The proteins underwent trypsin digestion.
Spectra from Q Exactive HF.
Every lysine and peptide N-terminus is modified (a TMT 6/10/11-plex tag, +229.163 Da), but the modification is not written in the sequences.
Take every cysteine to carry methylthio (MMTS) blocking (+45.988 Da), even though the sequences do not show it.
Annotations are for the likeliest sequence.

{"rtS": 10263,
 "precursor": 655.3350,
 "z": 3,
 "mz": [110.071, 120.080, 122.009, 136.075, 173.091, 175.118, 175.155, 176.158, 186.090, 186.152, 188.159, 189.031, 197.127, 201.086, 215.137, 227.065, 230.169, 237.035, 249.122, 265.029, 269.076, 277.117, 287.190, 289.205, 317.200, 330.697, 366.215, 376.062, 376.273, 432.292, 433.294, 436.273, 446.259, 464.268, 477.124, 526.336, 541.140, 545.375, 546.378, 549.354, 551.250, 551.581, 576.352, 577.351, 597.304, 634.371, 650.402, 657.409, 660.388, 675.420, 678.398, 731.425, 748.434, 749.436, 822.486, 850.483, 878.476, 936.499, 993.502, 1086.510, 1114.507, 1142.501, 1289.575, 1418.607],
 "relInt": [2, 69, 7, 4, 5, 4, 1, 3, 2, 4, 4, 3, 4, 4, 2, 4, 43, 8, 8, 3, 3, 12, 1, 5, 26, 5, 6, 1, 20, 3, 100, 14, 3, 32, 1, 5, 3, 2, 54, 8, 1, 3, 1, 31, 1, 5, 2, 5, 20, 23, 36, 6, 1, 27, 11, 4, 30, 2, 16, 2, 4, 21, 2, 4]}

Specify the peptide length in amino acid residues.
Length: 13 residues.

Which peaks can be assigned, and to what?
- 376.273: y1+ +K
- 433.294: y2+ +G
- 546.378: y3+ +L
- 675.420: y4+ +E
- 822.486: y5+ +F
- 1086.510: y7+ +DC
- 317.200: b1+ +S
- 464.268: b2+ +F
- 577.351: b3+ +L
- 678.398: b4+ +T
- 749.436: b5+ +A
- 878.476: b6+ +E
- 993.502: b7+ +D
- 1142.501: b8+ +C
- 1289.575: b9+ +F
- 1418.607: b10+ +E
- 657.409: y4-H2O+
- 446.259: b2-H2O+
- 660.388: b4-H2O+
- 731.425: b5-H2O+
- 289.205: a1+
- 436.273: a2+
- 549.354: a3+
- 650.402: a4+
- 850.483: a6+
- 1114.507: a8+
- 173.091: internal TA
- 197.127: internal LT-H2O
- 201.086: internal AE
- 215.137: internal LT
- 237.035: internal DC-CO
- 249.122: internal FE-CO
- 265.029: internal DC
- 277.117: internal FE
- 541.140: internal EDCF
- 120.080: immonium F
- 230.169: intact tag

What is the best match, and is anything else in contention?
SFLTAEDCFELGK
Estimated probability: 0.99

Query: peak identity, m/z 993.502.
What appears at m/z 993.502 is b7+, namely the first 7 residues (SFLTAED), charge 1+.

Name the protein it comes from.
Prolyl 4-hydroxylase subunit alpha-1 (P4ha1, Q60715, Mus musculus), residues 160 to 172 (shared; other genes: 1).